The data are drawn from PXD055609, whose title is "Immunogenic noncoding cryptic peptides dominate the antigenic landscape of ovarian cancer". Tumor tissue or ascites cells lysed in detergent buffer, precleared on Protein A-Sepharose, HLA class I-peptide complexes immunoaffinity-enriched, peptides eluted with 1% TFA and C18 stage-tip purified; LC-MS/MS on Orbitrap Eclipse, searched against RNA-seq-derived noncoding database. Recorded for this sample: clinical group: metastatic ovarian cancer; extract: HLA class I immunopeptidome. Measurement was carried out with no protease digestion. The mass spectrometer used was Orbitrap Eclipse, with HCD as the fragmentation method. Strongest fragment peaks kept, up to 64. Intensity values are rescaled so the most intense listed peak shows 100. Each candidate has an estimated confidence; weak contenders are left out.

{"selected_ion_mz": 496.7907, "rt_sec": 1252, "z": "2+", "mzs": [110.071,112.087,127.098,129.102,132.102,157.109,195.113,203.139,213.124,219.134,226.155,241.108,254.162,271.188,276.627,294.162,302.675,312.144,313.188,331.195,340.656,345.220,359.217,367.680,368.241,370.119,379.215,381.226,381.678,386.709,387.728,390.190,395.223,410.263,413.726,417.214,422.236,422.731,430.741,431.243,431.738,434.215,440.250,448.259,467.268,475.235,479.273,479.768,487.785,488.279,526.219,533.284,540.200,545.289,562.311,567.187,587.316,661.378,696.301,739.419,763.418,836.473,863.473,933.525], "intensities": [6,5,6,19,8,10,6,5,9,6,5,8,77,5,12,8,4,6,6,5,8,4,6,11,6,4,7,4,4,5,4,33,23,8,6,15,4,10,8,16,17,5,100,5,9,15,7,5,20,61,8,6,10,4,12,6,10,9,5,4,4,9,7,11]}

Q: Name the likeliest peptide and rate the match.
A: RPRGHLGSL (high, 99%)

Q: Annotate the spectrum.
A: imm(H) = 110.071, imm(R-17) = 112.087, y1 = 132.102, y2 = 219.134, b2 = 254.162, b5-17(2+) = 294.162, b5(2+) = 302.675, b6(2+) = 359.217, b7-17(2+) = 379.215, b7(2+) = 387.728, b3 = 410.263, b8-18(2+) = 422.236, b8-17(2+) = 422.731, b8(2+) = 431.243, p-18(2+) = 487.785, p-17(2+) = 488.279, b5-17 = 587.316, y7 = 739.419, y8 = 836.473
Likely also present: KPAQHVQAL, charge 2, m/z 496.29; its peaks: y2 = 203.139, b2 = 226.155, y3 = 331.195, b5 = 562.311, b6 = 661.378, y8 = 863.473